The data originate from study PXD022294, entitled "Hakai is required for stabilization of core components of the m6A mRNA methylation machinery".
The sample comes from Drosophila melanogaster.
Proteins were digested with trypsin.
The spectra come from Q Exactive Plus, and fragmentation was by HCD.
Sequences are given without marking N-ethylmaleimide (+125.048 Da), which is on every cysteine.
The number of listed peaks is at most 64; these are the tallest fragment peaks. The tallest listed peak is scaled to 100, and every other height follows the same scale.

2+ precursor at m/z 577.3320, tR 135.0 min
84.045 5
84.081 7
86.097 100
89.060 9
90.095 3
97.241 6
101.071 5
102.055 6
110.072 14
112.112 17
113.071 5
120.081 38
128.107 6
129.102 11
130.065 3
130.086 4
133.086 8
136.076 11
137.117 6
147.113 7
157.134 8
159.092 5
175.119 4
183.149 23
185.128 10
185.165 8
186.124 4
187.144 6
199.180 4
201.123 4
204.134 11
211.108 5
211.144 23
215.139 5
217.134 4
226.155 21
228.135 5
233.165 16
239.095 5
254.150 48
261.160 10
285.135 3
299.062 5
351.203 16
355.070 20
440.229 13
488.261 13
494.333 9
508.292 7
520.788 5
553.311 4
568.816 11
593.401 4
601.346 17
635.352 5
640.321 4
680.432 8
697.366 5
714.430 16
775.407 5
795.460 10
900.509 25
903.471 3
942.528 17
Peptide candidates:
#1 [+26.0157]-LNWILHFGK - 70%
#2 something else - 30%
Precursor neutral mass: 1152.649 Da
Fragment annotation: {"immonium K-17": 84.08, "immonium L/I": 86.10, "immonium H": 110.07, "a1": 112.11, "immonium F": 120.08, "y1-18": 129.10, "y1-17": 130.09, "y1": 147.11, "immonium W": 159.09, "y2-18": 186.12, "y2": 204.13, "a2": 226.16, "b2": 254.15, "HF internal": 285.14, "y3": 351.20, "b3": 440.23, "y4": 488.26, "b4": 553.31, "precursor-17(2+)": 568.82, "y5": 601.35, "y6": 714.43, "y7": 900.51}